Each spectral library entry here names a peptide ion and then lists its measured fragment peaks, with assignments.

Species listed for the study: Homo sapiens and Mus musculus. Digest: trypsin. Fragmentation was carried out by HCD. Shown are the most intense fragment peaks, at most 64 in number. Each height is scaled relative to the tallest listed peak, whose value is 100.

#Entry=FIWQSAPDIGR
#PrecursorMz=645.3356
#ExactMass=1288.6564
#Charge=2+
101.072, 6 imm(Q) / 102.055, 3 / 110.072, 4 / 116.071, 17 / 120.081, 44 imm(F) / 129.102, 14
130.065, 8 / 130.086, 6 / 132.081, 9 / 136.076, 8 / 143.046, 2 / 143.119, 8
147.113, 10 / 157.133, 9 / 158.092, 3 y1-NH3 / 159.092, 100 imm(W) / 170.060, 24 / 173.129, 5
175.119, 12 y1 / 185.128, 3 / 185.165, 5 / 187.087, 12 / 199.181, 11 / 201.124, 10 int. DI-CO
204.114, 18 / 213.087, 5 int. PD / 213.160, 3 / 216.098, 2 int. QS / 227.175, 14 / 229.120, 8 int. DI
231.098, 7 / 232.141, 7 y2 / 233.165, 63 a2 / 254.150, 2 / 261.159, 24 b2 / 274.119, 47
284.103, 15 / 298.117, 20 / 300.171, 4 int. IW / 302.114, 85 / 315.145, 20 int. WQ / 326.244, 6
345.225, 39 y3 / 413.215, 5 y8-H2O(2+) / 415.199, 5 / 447.238, 4 b3 / 460.246, 4 / 497.742, 5
498.231, 10 / 540.277, 2 y5-NH3 / 557.305, 35 y5 / 628.344, 24 y6 / 703.350, 10 / 715.373, 92 y7
825.423, 6 y8-H2O / 826.406, 27 y8-NH3 / 843.433, 38 y8 / 845.429, 3 / 866.409, 10 / 965.475, 5
991.505, 4 / 994.474, 4 / 1029.513, 43 y9 / 1064.547, 5
Match probability: 0.99

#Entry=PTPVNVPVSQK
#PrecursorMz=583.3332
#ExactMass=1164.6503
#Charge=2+
101.071, 5 imm(Q) / 102.056, 3 / 110.072, 11 / 111.045, 100 / 112.040, 10 / 113.024, 2
113.060, 3 / 116.071, 3 / 120.081, 3 / 129.055, 9 / 129.103, 8 y1-H2O / 130.050, 3
130.087, 3 y1-NH3 / 131.034, 3 / 133.061, 12 / 136.076, 8 / 140.034, 25 / 141.018, 4
143.082, 2 / 143.118, 7 / 147.113, 7 y1 / 154.050, 22 / 158.045, 63 / 159.066, 4
169.134, 29 / 171.065, 18 / 171.113, 37 a2 / 175.119, 4 / 176.056, 45 / 181.097, 6 b2-H2O
182.045, 3 / 185.165, 3 / 197.129, 16 / 199.108, 24 b2 / 204.098, 4 / 214.119, 3
232.081, 5 / 258.145, 3 y2-NH3 / 266.125, 5 / 275.172, 2 y2 / 278.151, 3 b3-H2O / 283.140, 4
311.171, 17 int. PVN / 362.204, 9 y3 / 382.245, 6 / 407.130, 2 / 410.240, 11 int. PVNV / 412.214, 4
422.206, 2 / 484.283, 29 y9(2+) / 534.809, 4 y10(2+) / 540.313, 3 y5-H2O / 541.305, 2 / 558.325, 50 y5
608.337, 2 b6 / 657.394, 7 y6 / 715.359, 7 / 771.437, 32 y7 / 835.393, 3 / 870.509, 10 y8
899.537, 6 / 967.559, 29 y9 / 997.487, 3 / 1027.584, 3
Match probability: 0.99